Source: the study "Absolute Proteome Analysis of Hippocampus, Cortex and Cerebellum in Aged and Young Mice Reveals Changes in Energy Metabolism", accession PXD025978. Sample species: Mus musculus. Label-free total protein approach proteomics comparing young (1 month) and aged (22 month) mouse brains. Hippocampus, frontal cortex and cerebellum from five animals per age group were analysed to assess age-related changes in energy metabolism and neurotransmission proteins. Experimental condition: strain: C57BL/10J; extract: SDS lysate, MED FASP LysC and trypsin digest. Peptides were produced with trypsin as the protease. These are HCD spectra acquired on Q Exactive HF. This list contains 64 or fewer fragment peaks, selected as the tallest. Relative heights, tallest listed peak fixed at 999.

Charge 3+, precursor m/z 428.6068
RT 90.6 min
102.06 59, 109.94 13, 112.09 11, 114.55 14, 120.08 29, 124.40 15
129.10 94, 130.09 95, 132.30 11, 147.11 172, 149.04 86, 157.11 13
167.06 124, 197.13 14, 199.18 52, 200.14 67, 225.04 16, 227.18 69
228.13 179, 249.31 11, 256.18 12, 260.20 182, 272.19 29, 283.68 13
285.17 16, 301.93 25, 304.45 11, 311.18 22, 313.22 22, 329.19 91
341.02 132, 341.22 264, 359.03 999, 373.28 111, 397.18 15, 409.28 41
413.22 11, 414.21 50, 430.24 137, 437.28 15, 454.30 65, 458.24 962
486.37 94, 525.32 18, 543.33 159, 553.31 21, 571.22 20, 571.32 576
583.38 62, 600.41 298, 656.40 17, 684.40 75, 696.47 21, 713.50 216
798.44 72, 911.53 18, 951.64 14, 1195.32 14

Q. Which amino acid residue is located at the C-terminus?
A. Lysine, symbol K.

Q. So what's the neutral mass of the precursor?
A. Neutral mass = 3 × (m/z − 1.00728) = 1282.799 Da.

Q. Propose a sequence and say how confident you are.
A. RATEILNLLLK - 99%

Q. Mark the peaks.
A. y1 at 147.11, y2 at 260.20, y3 at 373.28, y4 at 486.37, y5 at 600.41, y6 at 713.50, b3 at 329.19, b4 at 458.24, b5 at 571.32, b6 at 684.40, b7 at 798.44, b8 at 911.53, y1-H2O at 129.10, y1-NH3 at 130.09, y5-NH3 at 583.38, y6-NH3 at 696.47, b3-H2O at 311.18, b5-H2O at 553.31, a4 at 430.24, a5 at 543.33, internal IL-CO at 199.18, internal LN-CO at 200.14, internal IL at 227.18, internal LN at 228.13, internal ILN at 341.22, internal ILNL at 454.30, immonium E at 102.06, immonium R-NH3 at 112.09

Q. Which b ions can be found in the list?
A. b3, b4, b5, b6, b7 and b8.